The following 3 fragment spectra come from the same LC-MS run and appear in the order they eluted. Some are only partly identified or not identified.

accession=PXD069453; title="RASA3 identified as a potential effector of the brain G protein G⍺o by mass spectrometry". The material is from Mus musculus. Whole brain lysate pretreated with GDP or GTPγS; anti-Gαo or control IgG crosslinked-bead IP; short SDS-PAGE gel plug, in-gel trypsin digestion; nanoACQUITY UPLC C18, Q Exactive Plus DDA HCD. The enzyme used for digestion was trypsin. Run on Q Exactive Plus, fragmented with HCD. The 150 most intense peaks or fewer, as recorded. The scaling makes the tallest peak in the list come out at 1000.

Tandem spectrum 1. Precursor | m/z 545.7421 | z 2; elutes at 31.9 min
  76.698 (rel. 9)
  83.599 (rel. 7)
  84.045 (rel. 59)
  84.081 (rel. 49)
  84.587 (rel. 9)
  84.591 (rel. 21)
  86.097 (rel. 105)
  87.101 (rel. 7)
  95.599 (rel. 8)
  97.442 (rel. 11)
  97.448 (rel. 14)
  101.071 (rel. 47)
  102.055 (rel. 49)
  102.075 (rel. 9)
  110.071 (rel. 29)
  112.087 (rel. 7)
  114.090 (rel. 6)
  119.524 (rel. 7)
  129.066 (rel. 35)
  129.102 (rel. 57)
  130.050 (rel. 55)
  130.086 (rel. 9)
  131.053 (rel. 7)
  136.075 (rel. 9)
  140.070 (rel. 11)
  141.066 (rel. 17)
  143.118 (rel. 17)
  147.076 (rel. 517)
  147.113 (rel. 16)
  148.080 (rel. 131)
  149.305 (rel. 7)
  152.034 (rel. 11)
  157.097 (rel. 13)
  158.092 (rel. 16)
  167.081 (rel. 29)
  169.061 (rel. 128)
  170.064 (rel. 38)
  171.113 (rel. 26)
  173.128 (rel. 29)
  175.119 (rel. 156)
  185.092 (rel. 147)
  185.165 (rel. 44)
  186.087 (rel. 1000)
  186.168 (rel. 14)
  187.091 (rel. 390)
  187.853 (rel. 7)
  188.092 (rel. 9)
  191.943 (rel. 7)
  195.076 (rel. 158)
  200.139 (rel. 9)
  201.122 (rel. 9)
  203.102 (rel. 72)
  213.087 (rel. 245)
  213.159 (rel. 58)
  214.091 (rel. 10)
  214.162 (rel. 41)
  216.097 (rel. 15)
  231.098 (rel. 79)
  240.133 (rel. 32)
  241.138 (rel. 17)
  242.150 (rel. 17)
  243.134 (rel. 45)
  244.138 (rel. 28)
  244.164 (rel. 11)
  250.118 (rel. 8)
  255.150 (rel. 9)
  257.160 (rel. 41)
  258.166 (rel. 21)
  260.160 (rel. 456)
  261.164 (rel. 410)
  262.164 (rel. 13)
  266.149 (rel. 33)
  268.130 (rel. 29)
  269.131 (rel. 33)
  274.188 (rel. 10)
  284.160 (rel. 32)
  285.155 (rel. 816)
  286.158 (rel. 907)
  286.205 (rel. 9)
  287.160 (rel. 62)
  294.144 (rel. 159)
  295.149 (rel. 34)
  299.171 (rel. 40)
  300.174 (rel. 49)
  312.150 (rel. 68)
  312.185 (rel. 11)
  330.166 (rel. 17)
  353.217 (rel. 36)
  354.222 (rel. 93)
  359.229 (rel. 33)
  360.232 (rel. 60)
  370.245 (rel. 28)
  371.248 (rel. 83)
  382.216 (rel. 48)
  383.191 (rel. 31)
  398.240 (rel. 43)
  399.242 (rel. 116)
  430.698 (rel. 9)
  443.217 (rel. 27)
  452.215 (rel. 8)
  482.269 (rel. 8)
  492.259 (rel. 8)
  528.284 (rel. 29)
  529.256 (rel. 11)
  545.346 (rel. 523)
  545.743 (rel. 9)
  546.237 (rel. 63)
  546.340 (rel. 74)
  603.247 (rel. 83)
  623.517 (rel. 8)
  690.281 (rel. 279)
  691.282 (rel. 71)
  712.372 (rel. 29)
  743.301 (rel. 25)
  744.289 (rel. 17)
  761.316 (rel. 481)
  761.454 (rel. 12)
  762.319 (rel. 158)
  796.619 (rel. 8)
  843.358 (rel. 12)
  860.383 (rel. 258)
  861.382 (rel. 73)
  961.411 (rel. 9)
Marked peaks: {"175.119": "y1+", "443.217": "y3+", "603.247": "y4+", "690.281": "y5+", "761.316": "y6+", "860.383": "y7+", "430.698": "y7++", "130.050": "b1+", "231.098": "b2+", "330.166": "b3+", "158.092": "y1-NH3+", "743.301": "y6-H2O+", "744.289": "y6-NH3+", "843.358": "y7-NH3+", "213.087": "b2-H2O+", "383.191": "b4-H2O+", "102.055": "a1+", "203.102": "a2+", "545.743": "parent++", "110.071": "Imm-H", "112.087": "Imm-R-NH3", "131.053": "b1+ 13C", "214.091": "b2-H2O+ 13C", "691.282": "y5+ 13C", "762.319": "y6+ 13C", "861.382": "y7+ 13C"}
Sequence: [Acetyl]-STVASC[Carbamidomethyl]MHR (80%)

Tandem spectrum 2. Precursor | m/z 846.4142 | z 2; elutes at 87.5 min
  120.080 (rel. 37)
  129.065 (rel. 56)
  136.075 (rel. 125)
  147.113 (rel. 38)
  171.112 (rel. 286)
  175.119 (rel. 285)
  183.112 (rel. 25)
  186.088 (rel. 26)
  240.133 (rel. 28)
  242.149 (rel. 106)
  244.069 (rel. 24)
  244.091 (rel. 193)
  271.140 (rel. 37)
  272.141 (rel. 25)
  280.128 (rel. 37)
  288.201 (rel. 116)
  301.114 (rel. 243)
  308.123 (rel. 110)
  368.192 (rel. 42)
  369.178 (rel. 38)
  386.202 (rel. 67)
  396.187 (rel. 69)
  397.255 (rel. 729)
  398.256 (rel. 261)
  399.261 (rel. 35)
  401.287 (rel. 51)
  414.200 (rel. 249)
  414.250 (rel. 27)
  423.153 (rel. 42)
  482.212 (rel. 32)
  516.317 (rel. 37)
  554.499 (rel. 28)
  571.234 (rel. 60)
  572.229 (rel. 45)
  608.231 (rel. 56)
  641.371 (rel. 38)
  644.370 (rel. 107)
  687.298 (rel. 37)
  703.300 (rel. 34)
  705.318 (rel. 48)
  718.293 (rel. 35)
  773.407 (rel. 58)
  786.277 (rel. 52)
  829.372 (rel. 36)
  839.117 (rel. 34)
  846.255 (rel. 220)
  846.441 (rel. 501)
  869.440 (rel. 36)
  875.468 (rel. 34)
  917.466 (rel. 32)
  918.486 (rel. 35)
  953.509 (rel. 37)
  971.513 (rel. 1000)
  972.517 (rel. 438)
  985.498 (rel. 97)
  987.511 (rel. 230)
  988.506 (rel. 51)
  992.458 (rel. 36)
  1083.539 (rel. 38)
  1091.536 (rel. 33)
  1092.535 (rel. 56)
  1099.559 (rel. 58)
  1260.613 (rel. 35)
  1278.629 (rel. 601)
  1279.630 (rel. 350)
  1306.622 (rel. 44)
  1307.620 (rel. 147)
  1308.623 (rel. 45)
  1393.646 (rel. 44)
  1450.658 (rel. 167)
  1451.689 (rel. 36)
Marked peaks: none made
Sequence: no peptide assigned

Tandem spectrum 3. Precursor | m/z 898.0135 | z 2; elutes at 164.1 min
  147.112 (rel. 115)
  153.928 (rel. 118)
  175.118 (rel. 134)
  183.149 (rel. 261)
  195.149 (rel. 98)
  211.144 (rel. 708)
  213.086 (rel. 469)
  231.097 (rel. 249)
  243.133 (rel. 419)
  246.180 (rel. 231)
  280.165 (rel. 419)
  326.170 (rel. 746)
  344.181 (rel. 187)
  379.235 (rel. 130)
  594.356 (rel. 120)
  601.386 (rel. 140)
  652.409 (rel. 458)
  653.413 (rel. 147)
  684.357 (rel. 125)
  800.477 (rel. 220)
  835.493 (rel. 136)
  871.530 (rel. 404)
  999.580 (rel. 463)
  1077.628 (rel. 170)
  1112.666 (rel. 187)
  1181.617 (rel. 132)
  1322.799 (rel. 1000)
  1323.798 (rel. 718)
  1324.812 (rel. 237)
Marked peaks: {"147.112": "y1+", "246.180": "y2+", "601.386": "y5+", "800.477": "y7+", "871.530": "y8+", "999.580": "y9+", "1112.666": "y10+", "1322.799": "y12+", "231.097": "b2+", "344.181": "b3+", "213.086": "b2-H2O+", "326.170": "b3-H2O+", "183.149": "int(PL-CO)", "211.144": "int(PL)", "243.133": "int(LE)", "594.356": "int(PLIQAA)", "1323.798": "y12+ 13C", "1324.812": "y12+ 13C2"}
Sequence: ETLEPLIQAAQLLQ[Deamidated]VK (90%)
Molecular formula: C81H139N19O26
Error: -0.8 ppm
From protein: Unconventional myosin-Va (Myo5a, Q99104)